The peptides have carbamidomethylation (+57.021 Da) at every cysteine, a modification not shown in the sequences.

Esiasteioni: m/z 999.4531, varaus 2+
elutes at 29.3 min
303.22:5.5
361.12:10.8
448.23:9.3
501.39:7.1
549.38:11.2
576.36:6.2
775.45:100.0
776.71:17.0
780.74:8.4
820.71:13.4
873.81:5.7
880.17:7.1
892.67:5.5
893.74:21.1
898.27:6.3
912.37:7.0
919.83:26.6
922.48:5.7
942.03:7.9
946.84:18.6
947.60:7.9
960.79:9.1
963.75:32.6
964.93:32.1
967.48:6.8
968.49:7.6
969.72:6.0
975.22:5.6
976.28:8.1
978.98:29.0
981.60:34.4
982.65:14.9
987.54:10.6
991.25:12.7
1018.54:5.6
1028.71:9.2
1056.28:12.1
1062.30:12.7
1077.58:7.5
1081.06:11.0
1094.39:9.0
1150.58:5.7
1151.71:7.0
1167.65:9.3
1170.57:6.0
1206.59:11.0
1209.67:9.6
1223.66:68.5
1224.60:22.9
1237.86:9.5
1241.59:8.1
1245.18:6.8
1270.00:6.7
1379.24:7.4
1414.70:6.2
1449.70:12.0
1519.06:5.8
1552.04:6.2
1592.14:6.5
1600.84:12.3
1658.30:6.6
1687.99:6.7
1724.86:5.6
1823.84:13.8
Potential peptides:
* IVVLCMDSTGM(ox)PETSADR (0.70)
* IVVLCM(ox)DSTGMPETSADR (0.30)
Measured neutral mass: 1996.892 Da
Explained peaks for the first candidate: y3 at 361.12, y4 at 448.23, y5 at 549.38, y7 at 775.45, y8 at 922.48, y11 at 1167.65, y16^2+ at 893.74, b11 at 1223.66, b13 at 1449.70, b17 at 1823.84, y11-NH3 at 1150.58, b11 13C at 1224.60

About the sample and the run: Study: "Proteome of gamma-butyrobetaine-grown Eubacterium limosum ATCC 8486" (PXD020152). Taxon: Eubacterium limosum. Experimental condition: strain: ATCC 8486; genome: CP019962.1; material: cells; treatment: gamma-butyrobetaine as growth substrate; dose: 50 mM; medium: defined anaerobic low salt medium. Protein digestion was performed with trypsin. Note that the instrument was Orbitrap Fusion. Low-resolution MS/MS; allow 0.5 m/z on fragment masses.